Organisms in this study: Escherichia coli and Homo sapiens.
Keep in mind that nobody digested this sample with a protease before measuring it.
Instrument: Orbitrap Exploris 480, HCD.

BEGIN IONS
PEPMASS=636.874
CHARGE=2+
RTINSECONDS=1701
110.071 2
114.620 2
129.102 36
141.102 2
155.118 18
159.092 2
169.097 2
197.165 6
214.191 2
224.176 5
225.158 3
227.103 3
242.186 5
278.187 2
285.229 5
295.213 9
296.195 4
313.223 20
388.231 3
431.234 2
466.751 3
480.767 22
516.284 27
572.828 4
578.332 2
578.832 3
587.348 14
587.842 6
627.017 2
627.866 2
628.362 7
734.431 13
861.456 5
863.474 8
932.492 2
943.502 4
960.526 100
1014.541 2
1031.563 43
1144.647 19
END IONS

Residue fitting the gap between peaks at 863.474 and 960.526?
gap=97.052; residue=proline (P); residue mass=97.053

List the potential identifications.
KLAPEFAKRNV (prob. 0.99)

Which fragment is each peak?
y3 388.231, y6 734.431, y7 863.474, y8 960.526, y8++ 480.767, y9 1031.563, y9++ 516.284, y10 1144.647, y10++ 572.828, b2 242.186, b3 313.223, b10++ 578.332, y8-NH3 943.502, y9-NH3 1014.541, b2-H2O 224.176, b2-NH3 225.158, b3-H2O 295.213, b3-NH3 296.195, a2 214.191, a3 285.229, parent-H2O++ 627.866, parent-NH3++ 628.362, internal-AP-CO 141.102, internal-AP 169.097, internal-PE 227.103, b10++ isotope 578.832